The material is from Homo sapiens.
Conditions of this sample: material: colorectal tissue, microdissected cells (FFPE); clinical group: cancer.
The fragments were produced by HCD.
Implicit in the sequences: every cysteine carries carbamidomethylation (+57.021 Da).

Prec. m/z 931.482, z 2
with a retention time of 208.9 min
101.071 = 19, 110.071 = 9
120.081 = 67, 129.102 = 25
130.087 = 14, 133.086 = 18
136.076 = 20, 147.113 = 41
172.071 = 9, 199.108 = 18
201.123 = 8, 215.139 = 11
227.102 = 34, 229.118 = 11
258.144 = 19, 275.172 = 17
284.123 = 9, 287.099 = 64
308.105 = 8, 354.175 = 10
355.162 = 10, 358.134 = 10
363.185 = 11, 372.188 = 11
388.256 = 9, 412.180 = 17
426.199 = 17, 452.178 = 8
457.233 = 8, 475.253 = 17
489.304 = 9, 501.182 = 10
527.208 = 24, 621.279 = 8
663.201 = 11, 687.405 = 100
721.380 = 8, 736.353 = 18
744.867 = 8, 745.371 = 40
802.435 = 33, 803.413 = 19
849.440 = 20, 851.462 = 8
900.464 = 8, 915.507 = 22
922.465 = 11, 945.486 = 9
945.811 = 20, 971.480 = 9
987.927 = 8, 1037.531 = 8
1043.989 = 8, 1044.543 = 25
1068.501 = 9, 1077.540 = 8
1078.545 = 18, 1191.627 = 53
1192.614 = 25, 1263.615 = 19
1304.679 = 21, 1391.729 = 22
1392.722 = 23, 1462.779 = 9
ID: GNDIASLFELDPTTLQK
Est. probability: 0.99
PTMs: none
Formula: C82H132N20O29
Calculated mass: 1860.9469 Da
Protein: Inositol 1,4,5-trisphosphate-gated calcium channel ITPR3 (ITPR3, Q14573)
Residues: 360-376
Protein's organism: Homo sapiens
Residues the ladder does not order: G1-N2, S6-L7, F8-E9, P12-T13
Fragment matches:
101.071 = 19 imm(Q), 110.071 = 9 unknown
120.081 = 67 imm(F), 129.102 = 25 y1-H2O
130.087 = 14 y1-NH3, 133.086 = 18 unknown
136.076 = 20 unknown, 147.113 = 41 y1
172.071 = 9 b2, 199.108 = 18 internal-PT
201.123 = 8 internal-SL, 215.139 = 11 internal-TL
227.102 = 34 unknown, 229.118 = 11 internal-DI
258.144 = 19 y2-NH3, 275.172 = 17 y2
284.123 = 9 unknown, 287.099 = 64 b3
308.105 = 8 unknown, 354.175 = 10 unknown
355.162 = 10 unknown, 358.134 = 10 unknown
363.185 = 11 unknown, 372.188 = 11 unknown
388.256 = 9 y3, 412.180 = 17 unknown
426.199 = 17 unknown, 452.178 = 8 unknown
457.233 = 8 unknown, 475.253 = 17 unknown
489.304 = 9 y4, 501.182 = 10 unknown
527.208 = 24 unknown, 621.279 = 8 unknown
663.201 = 11 unknown, 687.405 = 100 y6
721.380 = 8 unknown, 736.353 = 18 unknown
744.867 = 8 unknown, 745.371 = 40 unknown
802.435 = 33 y7, 803.413 = 19 unknown
849.440 = 20 unknown, 851.462 = 8 unknown
900.464 = 8 unknown, 915.507 = 22 y8
922.465 = 11 prec-H2O 2+, 945.486 = 9 unknown
945.811 = 20 unknown, 971.480 = 9 unknown
987.927 = 8 unknown, 1037.531 = 8 unknown
1043.989 = 8 unknown, 1044.543 = 25 unknown
1068.501 = 9 unknown, 1077.540 = 8 unknown
1078.545 = 18 unknown, 1191.627 = 53 y10
1192.614 = 25 unknown, 1263.615 = 19 unknown
1304.679 = 21 unknown, 1391.729 = 22 y12
1392.722 = 23 y12 M+1, 1462.779 = 9 y13